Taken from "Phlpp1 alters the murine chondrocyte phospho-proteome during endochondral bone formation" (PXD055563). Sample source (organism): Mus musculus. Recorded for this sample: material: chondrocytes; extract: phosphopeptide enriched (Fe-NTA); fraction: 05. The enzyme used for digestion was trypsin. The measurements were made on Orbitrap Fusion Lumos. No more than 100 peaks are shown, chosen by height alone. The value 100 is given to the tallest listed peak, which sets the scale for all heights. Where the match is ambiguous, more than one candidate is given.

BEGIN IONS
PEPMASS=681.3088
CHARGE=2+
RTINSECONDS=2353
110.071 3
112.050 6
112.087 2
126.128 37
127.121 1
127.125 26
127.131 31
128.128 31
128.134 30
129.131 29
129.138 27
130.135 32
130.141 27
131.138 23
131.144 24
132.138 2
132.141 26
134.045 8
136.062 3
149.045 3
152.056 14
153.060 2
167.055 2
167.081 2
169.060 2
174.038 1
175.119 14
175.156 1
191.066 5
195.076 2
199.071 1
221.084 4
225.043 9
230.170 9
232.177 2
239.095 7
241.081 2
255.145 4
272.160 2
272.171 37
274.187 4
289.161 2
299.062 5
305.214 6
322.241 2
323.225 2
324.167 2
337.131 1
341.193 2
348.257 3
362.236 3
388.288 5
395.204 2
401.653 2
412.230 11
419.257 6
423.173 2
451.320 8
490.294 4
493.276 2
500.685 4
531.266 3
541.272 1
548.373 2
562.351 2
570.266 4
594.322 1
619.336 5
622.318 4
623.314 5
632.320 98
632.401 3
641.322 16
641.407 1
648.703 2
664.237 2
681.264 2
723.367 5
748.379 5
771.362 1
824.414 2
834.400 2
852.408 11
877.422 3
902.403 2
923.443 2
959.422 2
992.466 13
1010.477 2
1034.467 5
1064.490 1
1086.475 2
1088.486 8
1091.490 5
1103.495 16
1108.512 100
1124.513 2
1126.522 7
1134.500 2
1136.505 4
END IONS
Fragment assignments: 112.087: imm R-NH3, 126.128: reporter ion, 127.121: reporter ion, 127.125: reporter ion, 127.131: reporter ion, 128.128: reporter ion, 128.134: reporter ion, 129.131: reporter ion, 129.138: reporter ion, 130.135: reporter ion, 130.141: reporter ion, 131.138: reporter ion, 131.144: reporter ion, 132.138: reporter ion, 132.141: reporter ion, 175.119: y1, 255.145: y2-NH3, 272.171: y2, 305.214: cleaved tag, 341.193: y3-H3PO4, 362.236: b1, 412.230: y4-H3PO4, 493.276: b2, 541.272: y5-H3PO4, 594.322: a3, 622.318: b3, 632.320: parent-H3PO4++, 723.367: b4, 771.362: y7-H3PO4, 824.414: a5, 834.400: b5-H2O, 852.408: b5, 902.403: y8-H3PO4, 923.443: b6, 992.466: b7-H3PO4
Suggested sequence: (+304.21)-GMETEAS(+79.97)PR - 0.99
PTMs: a TMTpro tag on the N-terminus and phosphorylation on S7; Precursor error: +0.9 ppm; Share of listed intensity explained: 62%; Backbone bonds with an ion: 8 of 8; Protein: Rho guanine nucleotide exchange factor TIAM1 (Tiam1, Q60610); Location: 213-221; Residues the ladder does not order: none